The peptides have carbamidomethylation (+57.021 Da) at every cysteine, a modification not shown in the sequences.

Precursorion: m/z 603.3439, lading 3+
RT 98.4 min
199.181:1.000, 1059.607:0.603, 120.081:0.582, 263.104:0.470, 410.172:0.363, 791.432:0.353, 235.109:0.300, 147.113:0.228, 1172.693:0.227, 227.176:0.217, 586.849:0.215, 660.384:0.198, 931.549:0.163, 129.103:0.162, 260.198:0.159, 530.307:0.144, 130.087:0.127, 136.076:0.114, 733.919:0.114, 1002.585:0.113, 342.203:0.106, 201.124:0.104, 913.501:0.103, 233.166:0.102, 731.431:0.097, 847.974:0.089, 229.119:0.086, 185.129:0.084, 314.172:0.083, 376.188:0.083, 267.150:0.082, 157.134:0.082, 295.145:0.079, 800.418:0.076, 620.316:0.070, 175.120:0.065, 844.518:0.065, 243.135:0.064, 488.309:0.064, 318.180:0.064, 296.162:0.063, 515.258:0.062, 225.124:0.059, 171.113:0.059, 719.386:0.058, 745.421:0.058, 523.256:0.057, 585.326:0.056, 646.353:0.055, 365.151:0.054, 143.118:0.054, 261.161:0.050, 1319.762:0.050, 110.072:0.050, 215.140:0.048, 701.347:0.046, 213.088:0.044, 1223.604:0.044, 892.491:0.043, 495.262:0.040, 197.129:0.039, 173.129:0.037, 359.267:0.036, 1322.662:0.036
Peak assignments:
147.113  y(1) +K
260.198  y(2) +L
359.267  y(3) +V
488.309  y(4) +E
731.431  y(6) +KD
844.518  y(7) +L
931.549  y(8) +S
1002.585  y(9) +A
1059.607  y(10) +G
530.307  y(10)²⁺
1172.693  y(11) +L
586.849  y(11)²⁺
1319.762  y(12) +F
660.384  y(12)²⁺
733.919  y(13)²⁺ +F
791.432  y(14)²⁺ +D
847.974  y(15)²⁺ +I
227.176  b(2) +II
342.203  b(3) +D
129.103  y(1)-H2O
130.087  y(1)-NH3
585.326  y(5)-H2O
199.181  a(2)
143.118  internal-LG-CO
171.113  internal-LG
173.129  internal-SL-CO
201.124  internal-SL
229.119  internal-ID
233.166  internal-FL-CO
235.109  internal-DF-CO
261.161  internal-FL
263.104  internal-DF
267.150  internal-FF-CO
295.145  internal-FF
318.180  internal-FLG
376.188  internal-IDF
410.172  internal-DFF
523.256  internal-IDFF
120.081  imm. F
Peptide: IIDFFLGASLKDEVLK
Reliability: secure
Runners-up: none
Mass error: -1.8 ppm
Explained intensity: 82%
Protein match: Small ribosomal subunit protein uS5 (RPS2, P15880)
Species: Homo sapiens
Neutral mass: 1807.010 Da
Stretches of unproven order: K11-D12

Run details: Organism(s): Homo sapiens. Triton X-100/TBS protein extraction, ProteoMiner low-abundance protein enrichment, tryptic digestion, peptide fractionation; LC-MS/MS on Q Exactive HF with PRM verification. Experimental condition: material: bladder tissue; method: LC-MS/MS, Q Exactive HF. MS/MS fragmentation: HCD.